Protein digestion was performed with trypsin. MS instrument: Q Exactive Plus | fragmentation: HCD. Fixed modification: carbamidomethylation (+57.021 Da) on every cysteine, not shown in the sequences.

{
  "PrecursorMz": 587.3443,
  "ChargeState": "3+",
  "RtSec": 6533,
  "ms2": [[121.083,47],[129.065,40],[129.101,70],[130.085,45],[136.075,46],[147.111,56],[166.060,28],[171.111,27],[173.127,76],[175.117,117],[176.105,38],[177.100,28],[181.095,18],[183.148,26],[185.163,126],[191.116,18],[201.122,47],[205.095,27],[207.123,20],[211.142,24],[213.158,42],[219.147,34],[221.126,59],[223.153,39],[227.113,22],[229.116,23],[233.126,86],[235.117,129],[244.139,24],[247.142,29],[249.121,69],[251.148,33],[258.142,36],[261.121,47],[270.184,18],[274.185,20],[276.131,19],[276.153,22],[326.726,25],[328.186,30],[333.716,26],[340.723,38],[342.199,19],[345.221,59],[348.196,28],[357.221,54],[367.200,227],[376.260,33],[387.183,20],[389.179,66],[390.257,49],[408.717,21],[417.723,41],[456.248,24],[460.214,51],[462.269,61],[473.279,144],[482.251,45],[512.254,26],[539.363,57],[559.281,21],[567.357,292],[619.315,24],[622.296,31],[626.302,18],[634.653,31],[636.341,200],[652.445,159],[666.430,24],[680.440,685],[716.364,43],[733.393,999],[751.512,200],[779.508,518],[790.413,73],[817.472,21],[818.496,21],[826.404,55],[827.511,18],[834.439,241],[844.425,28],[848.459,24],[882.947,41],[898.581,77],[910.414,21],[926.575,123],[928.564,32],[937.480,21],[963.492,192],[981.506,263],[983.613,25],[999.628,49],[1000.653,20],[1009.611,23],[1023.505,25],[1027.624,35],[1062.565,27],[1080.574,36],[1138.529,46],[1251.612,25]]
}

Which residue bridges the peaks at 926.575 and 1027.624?
The two peaks differ by 101.049; this matches threonine (T), residue mass 101.048.

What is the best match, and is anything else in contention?
SRLPLLVFTPYQAVR (secure, 99%)

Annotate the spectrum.
immonium Y 136.075 | int AV 171.111 | y1+ 175.117 | int LP-CO 183.148 | int LV-CO 185.163 | int LP 211.142 | int LV 213.158 | int VF-CO 219.147 | int FT-CO 221.126 | b2-NH3+ 227.113 | int PY-CO 233.126 | b2+ 244.139 | int VF 247.142 | int FT 249.121 | int PY 261.121 | y2+ 274.185 | b6++ 340.723 | y3+ 345.221 | b3+ 357.221 | y6++ 367.200 | int PYQ 389.179 | b7++ 390.257 | y7-H2O++ 408.717 | y7++ 417.723 | y4-NH3+ 456.248 | int PYQA 460.214 | y4+ 473.279 | y8-H2O++ 482.251 | a5+ 539.363 | int PYQAV 559.281 | b5+ 567.357 | y5-NH3+ 619.315 | y5+ 636.341 | a6+ 652.445 | b6+ 680.440 | y6-NH3+ 716.364 | y6+ 733.393 | a7+ 751.512 | b7+ 779.508 | y7+ 834.439 | a8+ 898.581 | b8+ 926.575 | y8-H2O+ 963.492 | y8+ 981.506 | a9+ 999.628 | b9-H2O+ 1009.611 | b9+ 1027.624 | y9-H2O+ 1062.565 | y9+ 1080.574

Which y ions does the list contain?
y1, y2, y3, y4, y5, y6, y7, y8 and y9.

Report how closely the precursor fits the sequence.
Since the calculated m/z is 587.3454, the error works out to -1.9 ppm.